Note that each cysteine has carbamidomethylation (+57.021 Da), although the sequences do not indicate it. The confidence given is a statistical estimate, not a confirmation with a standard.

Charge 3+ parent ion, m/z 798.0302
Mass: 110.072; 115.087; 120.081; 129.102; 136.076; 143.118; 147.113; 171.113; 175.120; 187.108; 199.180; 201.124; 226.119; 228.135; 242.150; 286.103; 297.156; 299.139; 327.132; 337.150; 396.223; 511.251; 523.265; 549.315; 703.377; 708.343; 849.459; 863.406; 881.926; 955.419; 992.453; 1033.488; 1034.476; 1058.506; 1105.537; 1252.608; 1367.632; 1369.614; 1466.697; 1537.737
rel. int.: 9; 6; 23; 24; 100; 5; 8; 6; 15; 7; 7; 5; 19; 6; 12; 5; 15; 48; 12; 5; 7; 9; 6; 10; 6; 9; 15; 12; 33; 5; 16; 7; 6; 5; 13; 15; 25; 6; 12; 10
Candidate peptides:
1) YYSSEPQAVDFLECAEEARK [99%]
Monoisotopic mass: 2391.0689 Da
Error: -0.1 ppm
Share of listed intensity explained: 76%
Bond coverage: 11 of 19
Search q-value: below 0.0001
Protein's organism: Homo sapiens
Neutral mass: 2391.069 Da
Assigned peaks: Y immonium at 136.076; a2 at 299.139; y15^2 at 881.926; y11 at 1367.632; y1-H2O at 129.102; F immonium at 120.081; int PQ at 226.119; y8 at 992.453; y10 at 1252.608; int PQA at 297.156; y9 at 1105.537; b2 at 327.132; y7 at 863.406; y12 at 1466.697; y13 at 1537.737; int PQAVD at 511.251; y1 at 147.113; y18^2 at 1033.488; int PQAV at 396.223; int AV at 171.113; y6 at 703.377; int AV-CO at 143.118

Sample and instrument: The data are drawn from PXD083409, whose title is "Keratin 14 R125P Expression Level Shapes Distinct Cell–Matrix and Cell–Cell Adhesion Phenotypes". Material from Homo sapiens was analysed. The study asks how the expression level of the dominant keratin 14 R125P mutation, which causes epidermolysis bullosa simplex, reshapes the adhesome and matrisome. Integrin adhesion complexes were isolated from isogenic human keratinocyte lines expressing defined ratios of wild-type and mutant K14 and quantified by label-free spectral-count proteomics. Experimental condition: material: integrin adhesion complexes from keratinocytes; time: 72 h culture; extract: DTBP-crosslinked integrin adhesion complex isolation, in-gel trypsin digestion. Proteolysis: trypsin. The instrument used was Q Exactive HF.